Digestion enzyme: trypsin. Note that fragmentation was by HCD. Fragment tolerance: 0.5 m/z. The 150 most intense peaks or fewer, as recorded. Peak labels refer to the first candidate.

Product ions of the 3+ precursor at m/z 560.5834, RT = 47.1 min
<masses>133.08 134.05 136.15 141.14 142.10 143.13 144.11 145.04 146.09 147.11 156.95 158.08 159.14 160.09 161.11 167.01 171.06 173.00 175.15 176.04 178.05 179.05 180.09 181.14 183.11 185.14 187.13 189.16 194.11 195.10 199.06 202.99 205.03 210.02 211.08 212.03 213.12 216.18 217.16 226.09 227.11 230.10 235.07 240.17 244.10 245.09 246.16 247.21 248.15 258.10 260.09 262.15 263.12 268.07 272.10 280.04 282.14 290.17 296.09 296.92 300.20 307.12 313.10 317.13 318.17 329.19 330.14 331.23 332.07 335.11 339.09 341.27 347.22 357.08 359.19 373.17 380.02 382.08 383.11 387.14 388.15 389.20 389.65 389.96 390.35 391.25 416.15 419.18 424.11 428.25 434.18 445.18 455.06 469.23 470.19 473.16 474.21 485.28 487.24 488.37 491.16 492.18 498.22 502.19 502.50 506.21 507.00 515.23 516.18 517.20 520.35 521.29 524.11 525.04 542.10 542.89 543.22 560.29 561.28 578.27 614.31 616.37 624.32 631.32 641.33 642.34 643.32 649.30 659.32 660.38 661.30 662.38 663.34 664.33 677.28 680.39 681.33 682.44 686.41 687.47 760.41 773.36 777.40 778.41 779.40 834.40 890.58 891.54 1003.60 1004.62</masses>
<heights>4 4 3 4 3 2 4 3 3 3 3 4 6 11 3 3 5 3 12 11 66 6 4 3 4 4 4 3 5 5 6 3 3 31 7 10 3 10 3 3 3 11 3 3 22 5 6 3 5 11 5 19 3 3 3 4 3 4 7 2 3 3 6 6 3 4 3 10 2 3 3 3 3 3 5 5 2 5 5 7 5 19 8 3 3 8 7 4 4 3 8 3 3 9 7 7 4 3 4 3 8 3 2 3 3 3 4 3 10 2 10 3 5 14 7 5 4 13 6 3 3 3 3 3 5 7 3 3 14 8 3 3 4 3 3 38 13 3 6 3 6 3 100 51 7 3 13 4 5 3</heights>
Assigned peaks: 175.15 y1+, 262.15 y2+, 391.25 y3+, 520.35 y4+, 680.39 y5+, 777.40 y6+, 389.20 y6++, 890.58 y7+, 1003.60 y8+, 244.10 b2+, 331.23 b3+, 578.27 b5+, 659.32 b6-H2O+, 216.18 a2+, 521.29 y4+ isotope, 681.33 y5+ isotope, 778.41 y6+ isotope, 891.54 y7+ isotope, 1004.62 y8+ isotope
ID: (+57.02)-GESC(+57.02)SVLLPC(+57.02)EESR (confidence 65%); or GE(+57.02)SC(+57.02)SVLLPC(+57.02)EESR (confidence 10%)
Too few site-determining ions to place the modification firmly.
Observed mass: 1678.728 Da